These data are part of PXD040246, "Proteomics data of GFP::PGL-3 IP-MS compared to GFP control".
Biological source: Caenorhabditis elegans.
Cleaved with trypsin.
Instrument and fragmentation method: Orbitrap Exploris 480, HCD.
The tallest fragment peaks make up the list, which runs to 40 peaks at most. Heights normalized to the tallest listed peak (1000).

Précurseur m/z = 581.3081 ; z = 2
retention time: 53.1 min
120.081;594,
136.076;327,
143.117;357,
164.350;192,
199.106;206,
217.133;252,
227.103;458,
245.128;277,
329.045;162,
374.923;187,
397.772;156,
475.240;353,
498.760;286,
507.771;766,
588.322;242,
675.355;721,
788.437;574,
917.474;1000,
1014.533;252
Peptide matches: {"FPELSLWNR": "99%"}
Modified residues: none; Formula: C55H80N14O14; Mass error: +3.3 ppm; Bond coverage: 6 of 8; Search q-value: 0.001
Assigned peaks:
917.47 → y7
507.77 → y8²⁺
675.36 → y5
120.08 → imm F
788.44 → y6
227.10 → internal-PE
475.24 → y3
498.76 → y8-H2O²⁺
245.13 → b2
1014.53 → y8
217.13 → a2
588.32 → y4
199.11 → internal-PE-CO